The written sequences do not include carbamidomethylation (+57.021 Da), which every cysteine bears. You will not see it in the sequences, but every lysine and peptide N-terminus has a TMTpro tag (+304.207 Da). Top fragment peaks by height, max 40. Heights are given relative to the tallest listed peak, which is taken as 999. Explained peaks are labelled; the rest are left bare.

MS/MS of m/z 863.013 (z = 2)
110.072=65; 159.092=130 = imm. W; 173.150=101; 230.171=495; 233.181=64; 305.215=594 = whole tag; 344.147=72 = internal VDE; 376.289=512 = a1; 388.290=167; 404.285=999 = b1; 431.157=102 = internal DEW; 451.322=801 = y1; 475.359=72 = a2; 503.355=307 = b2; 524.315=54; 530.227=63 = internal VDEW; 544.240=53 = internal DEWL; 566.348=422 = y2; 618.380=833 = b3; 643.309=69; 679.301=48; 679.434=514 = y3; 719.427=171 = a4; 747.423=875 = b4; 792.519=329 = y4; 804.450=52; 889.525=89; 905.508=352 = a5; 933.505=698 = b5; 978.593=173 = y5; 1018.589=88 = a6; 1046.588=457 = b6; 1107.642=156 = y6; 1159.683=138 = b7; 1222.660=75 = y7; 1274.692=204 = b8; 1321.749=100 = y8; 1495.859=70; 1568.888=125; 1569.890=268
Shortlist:
* VVDEWLLDK - very strong
Mods: only the fixed ones
Elemental formula: C68[13C]14H131N13[15N]4O22
Monoisotopic mass: 1724.0006 Da
Bonds covered: 8 of 8
Neutral mass: 1724.011 Da
Order taken from the database: none

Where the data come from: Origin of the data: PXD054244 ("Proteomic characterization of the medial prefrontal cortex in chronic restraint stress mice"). Taxon: Mus musculus. Sample details: material: medial prefrontal cortex. The protease used was trypsin. Data were collected on Orbitrap Fusion Lumos.